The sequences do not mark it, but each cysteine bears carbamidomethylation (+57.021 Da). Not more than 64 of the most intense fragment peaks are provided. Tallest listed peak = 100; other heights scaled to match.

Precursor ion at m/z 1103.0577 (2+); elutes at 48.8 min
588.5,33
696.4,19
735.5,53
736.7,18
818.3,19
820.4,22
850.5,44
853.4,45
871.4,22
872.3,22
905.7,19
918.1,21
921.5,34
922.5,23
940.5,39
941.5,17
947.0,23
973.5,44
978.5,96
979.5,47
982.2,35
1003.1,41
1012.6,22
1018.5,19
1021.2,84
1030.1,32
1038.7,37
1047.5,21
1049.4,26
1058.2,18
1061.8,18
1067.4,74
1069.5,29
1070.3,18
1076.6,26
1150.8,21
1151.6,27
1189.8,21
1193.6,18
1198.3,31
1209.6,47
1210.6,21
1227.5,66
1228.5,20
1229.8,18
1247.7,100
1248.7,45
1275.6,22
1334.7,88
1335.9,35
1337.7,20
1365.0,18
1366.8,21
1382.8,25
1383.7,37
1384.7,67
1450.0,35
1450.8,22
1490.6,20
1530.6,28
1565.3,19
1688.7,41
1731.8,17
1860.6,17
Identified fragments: 1247.7 (y11), 978.5 (y8), 1334.7 (y12), 1227.5 (b11), 735.5 (y6), 979.5 (y8 M+1), 853.4 (b7-H2O or y15(2+)), 1248.7 (y11 M+1), 850.5 (y7), 940.5 (b8-H2O), 1038.7 (y18(2+)), 982.2 (y17(2+)), 1335.9 (y12 M+1), 588.5 (y5), 1076.6 (y9-NH3), 871.4 (b7), 918.1 (y16(2+)), 1150.8 (y10), 1228.5 (b11 M+1), 1337.7 (b12-H2O), 736.7 (y6 M+1)
Proposed peptide: ELKEQQDSPGN(deam)KDFLQSLK, 99%
Molecular formula: C95H153N25O35; Calculated mass: 2204.0961 Da; Precursor mass error: +2.2 ppm; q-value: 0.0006; Protein match: Alpha-2-antiplasmin (SERPINF2, P08697); Position in protein: 443-461; Species: Homo sapiens; Measured neutral mass: 2204.101 Da

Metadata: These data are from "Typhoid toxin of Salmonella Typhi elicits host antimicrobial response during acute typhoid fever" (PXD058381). The sample is from Homo sapiens. Sample details: material: blood plasma, immunodepleted of 14 abundant proteins. Proteolysis was carried out with trypsin. MS instrument: LTQ Orbitrap Elite | fragmentation: CID. Fragment tolerance: 0.5 m/z.